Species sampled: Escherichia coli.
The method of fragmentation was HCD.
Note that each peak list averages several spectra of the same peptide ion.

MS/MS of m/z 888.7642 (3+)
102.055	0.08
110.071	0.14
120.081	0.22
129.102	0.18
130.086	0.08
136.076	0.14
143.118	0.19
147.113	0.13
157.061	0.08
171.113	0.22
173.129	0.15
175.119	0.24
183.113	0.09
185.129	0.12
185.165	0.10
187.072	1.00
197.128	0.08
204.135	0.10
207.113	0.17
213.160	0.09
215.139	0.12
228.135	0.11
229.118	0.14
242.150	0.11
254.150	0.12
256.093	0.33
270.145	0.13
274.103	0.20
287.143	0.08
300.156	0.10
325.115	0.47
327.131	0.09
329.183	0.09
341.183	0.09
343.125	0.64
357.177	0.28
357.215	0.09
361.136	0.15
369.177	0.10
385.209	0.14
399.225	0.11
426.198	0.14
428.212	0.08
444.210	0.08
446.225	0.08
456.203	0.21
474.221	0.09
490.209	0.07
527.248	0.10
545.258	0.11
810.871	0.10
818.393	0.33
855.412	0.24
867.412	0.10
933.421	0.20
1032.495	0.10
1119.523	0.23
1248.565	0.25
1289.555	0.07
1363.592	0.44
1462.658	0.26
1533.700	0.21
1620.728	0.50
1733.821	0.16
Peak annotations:
| m/z | ion |
|---|---|
| 147.113 | y1 +K |
| 204.135 | y2 +G |
| 187.072 | b2 +DA |
| 274.103 | b3 +S |
| 361.136 | b4 +S |
| 474.221 | b5 +I |
| 545.258 | b6 +A |
| 129.102 | y1-H2O |
| 130.086 | y1-NH3 |
| 256.093 | b3-H2O |
| 343.125 | b4-H2O |
| 527.248 | b6-H2O |
| 446.225 | a5 |
| 228.135 | internal AVG |
| 357.177 | internal AVGE |
| 385.209 | internal VGEV |
| 399.225 | internal GEVI |
| 102.055 | immonium E |
Candidates:
  DASSIAVGEVISAVDESVDATRC[Carbamidomethyl]QGK, probability 0.90
Mods: carbamidomethylation on C23; Elemental formula: C108H182N32O44S; Cleavages seen: 7 of 25; Taxon: Escherichia coli; Stretches of unproven order: D1-A2, V7-Q24